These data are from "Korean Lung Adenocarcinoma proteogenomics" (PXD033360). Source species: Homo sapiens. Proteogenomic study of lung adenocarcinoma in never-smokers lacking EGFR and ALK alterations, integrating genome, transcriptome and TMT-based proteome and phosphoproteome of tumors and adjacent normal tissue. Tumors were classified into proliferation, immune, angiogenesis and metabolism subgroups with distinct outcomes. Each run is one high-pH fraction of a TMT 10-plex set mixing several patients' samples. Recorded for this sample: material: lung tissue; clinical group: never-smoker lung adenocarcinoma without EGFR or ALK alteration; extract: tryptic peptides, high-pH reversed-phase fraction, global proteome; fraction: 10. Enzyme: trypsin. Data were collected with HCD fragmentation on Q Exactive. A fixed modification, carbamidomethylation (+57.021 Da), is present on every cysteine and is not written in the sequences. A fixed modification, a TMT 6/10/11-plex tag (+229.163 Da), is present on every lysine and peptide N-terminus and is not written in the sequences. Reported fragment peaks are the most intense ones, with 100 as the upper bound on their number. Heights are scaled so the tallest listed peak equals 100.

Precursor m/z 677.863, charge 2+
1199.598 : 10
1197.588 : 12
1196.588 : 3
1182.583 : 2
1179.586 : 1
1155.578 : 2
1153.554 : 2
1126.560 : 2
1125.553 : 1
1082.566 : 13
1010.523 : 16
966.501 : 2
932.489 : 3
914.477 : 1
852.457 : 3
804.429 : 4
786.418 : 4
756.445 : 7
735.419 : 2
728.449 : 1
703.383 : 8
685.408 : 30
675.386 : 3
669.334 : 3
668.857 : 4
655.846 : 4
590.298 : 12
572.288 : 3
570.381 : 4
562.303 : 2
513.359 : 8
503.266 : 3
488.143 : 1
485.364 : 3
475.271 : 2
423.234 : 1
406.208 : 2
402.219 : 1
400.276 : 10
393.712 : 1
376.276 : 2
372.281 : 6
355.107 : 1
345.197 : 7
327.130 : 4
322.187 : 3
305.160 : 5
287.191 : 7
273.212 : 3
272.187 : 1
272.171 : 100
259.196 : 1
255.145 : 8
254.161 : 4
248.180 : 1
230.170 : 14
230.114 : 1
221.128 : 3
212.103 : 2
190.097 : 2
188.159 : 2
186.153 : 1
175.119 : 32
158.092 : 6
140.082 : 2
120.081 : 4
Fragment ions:
175.119  y1
322.187  y2
423.234  y3
852.457  y7
1010.523  y9
345.197  b1
402.219  b2
503.266  b3
590.298  b4
703.383  b5
804.429  b6
932.489  b7
158.092  y1-NH3
305.160  y2-NH3
406.208  y3-NH3
572.288  b4-H2O
786.418  b6-H2O
914.477  b7-H2O
475.271  a3
562.303  a4
675.386  a5
668.857  precursor-H2O++
120.081  Imm-F
230.170  cleaved tag
Leading candidate: DGTSLTQTFR
Assignment confidence: 99%
Could also be: nothing close
Mods: only the fixed ones | Chemical formula: C55[13C]4H96N15[15N]O20 | Calculated mass: 1353.7091 Da | Backbone bonds with an ion: 9 of 9 | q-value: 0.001 | Taxon: Homo sapiens | Measured neutral mass: 1353.711 Da | Residues whose order the peaks leave open: none